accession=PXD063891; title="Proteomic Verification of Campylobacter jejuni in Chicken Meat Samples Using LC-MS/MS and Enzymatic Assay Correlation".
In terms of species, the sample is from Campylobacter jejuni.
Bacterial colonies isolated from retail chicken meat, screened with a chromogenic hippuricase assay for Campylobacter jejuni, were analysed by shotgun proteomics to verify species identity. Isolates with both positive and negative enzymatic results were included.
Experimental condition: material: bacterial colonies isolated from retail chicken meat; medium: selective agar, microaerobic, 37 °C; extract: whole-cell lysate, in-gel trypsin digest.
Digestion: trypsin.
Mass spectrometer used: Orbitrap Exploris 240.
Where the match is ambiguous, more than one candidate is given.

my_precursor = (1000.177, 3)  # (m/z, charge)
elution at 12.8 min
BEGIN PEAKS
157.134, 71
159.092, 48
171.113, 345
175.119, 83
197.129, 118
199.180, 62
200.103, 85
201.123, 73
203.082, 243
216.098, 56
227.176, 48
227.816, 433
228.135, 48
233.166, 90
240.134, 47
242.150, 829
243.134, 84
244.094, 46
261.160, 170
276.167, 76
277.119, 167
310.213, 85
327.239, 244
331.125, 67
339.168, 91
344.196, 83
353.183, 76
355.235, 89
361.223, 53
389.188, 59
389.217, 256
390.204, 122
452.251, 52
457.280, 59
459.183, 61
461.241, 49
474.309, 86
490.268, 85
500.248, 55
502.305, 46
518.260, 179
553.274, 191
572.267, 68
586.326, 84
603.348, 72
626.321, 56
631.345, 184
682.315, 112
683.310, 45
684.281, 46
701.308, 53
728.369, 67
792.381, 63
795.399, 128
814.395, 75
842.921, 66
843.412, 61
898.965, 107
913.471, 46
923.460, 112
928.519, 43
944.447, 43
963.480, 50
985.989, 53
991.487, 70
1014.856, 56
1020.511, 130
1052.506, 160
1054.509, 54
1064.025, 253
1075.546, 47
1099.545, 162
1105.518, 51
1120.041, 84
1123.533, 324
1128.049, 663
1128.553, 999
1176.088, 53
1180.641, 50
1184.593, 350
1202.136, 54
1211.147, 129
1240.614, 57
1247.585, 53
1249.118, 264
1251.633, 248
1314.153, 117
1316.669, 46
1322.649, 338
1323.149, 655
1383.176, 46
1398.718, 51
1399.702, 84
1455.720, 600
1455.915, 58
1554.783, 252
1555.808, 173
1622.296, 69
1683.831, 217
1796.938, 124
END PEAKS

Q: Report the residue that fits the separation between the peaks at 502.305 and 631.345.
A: The gap equals 129.040 and corresponds to glutamate (E), which has a residue mass of 129.043.

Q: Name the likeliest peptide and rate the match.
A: IGAIFELGASNEIEVGFKAEQIEYNTR
Match probability: 0.99

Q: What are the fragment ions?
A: 171.113 b2, 175.119 y1, 216.098 internal-NT, 233.166 internal-IF-CO, 242.150 b3, 243.134 internal-EL, 244.094 internal-NE, 261.160 internal-IF, 276.167 y2, 277.119 internal-FE, 327.239 a4, 331.125 internal-SNE, 355.235 b4, 389.217 internal-GAIF, 390.204 y3, 461.241 internal-AIFE, 474.309 a5, 502.305 b5, 553.274 y4, 603.348 a6, 626.321 y10++, 631.345 b6, 682.315 y5, 728.369 y12++, 795.399 y6, 898.965 y15++, 923.460 y7, 963.480 y16++, 1020.511 y17++, 1052.506 y8, 1064.025 y18++, 1099.545 y19++, 1105.518 y9-H2O, 1123.533 y9, 1128.049 y20++, 1128.553 y20++ isotope, 1176.088 y21-NH3++, 1184.593 y21++, 1240.614 y22-NH3++, 1249.118 y22++, 1251.633 y10, 1314.153 y23-NH3++, 1322.649 y23++, 1323.149 y23++ isotope, 1398.718 y11, 1455.720 y12, 1554.783 y13, 1683.831 y14, 1796.938 y15

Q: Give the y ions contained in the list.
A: y1, y2, y3, y4, y5, y6, y7, y8, y9, y10, y11, y12, y13, y14, y15, y16, y17, y18, y19, y20, y21, y22 and y23.

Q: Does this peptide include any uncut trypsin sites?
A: Yes; the enzyme missed 1, after K18.

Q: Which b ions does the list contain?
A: b2, b3, b4, b5 and b6.

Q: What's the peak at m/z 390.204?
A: Peak m/z 390.204 -> y3: the last 3 residues (NTR), charge 1+.